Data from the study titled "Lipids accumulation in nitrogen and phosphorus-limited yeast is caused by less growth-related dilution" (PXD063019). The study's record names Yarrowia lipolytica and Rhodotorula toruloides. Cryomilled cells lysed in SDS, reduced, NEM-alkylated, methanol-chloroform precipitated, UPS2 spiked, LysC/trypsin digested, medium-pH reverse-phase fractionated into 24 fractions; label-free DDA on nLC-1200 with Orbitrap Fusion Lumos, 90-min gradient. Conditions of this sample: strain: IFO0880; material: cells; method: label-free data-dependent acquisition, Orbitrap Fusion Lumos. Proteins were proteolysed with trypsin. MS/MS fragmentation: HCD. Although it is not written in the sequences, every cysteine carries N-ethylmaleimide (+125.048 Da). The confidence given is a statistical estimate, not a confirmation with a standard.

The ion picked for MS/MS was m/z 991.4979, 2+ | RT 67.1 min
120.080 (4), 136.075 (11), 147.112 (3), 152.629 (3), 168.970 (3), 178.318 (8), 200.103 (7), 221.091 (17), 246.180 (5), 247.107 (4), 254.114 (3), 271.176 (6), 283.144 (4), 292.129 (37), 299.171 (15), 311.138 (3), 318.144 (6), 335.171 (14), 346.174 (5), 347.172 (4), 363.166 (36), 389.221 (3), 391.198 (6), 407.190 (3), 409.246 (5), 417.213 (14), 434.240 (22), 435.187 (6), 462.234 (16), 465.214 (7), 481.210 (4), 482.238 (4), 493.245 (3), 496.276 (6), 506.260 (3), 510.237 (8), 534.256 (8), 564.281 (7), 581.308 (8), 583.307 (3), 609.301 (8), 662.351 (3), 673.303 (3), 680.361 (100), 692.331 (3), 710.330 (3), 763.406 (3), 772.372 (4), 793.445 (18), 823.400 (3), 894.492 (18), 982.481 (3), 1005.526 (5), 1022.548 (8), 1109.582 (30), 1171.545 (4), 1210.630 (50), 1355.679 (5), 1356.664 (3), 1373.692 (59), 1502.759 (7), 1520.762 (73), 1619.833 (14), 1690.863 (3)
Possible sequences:
  YGAAVFYTSQTLPSSYVK	99%
Molecular formula: C93H136N20O28; Calculated monoisotopic mass: 1980.9833 Da; Precursor error: -1.0 ppm; Explained intensity: 85%; Bond coverage: 16 of 17; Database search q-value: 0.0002; Species: Rhodotorula toruloides
Annotation:
120.080 4 immonium F
136.075 11 immonium Y
147.112 3 y1
152.629 3 none
168.970 3 none
178.318 8 none
200.103 7 GAA internal
221.091 17 b2
246.180 5 y2
247.107 4 none
254.114 3 none
271.176 6 none
283.144 4 FY-CO internal
292.129 37 b3
299.171 15 GAAV internal
311.138 3 FY internal
318.144 6 none
335.171 14 a4
346.174 5 none
347.172 4 none
363.166 36 b4
389.221 3 AAVF internal
391.198 6 none
407.190 3 none
409.246 5 y3
417.213 14 none
434.240 22 a5
435.187 6 PSSY internal
462.234 16 b5
465.214 7 none
481.210 4 none
482.238 4 none
493.245 3 none
496.276 6 y4
506.260 3 none
510.237 8 none
534.256 8 PSSYV internal
564.281 7 none
581.308 8 a6
583.307 3 y5
609.301 8 b6
662.351 3 y6-H2O
673.303 3 none
680.361 100 y6
692.331 3 none
710.330 3 none
763.406 3 none
772.372 4 b7
793.445 18 y7
823.400 3 none
894.492 18 y8
982.481 3 none
1005.526 5 y9-NH3
1022.548 8 y9
1109.582 30 y10
1171.545 4 b11-H2O
1210.630 50 y11
1355.679 5 y12-H2O
1356.664 3 y12-NH3
1373.692 59 y12
1502.759 7 y13-H2O
1520.762 73 y13
1619.833 14 y14
1690.863 3 y15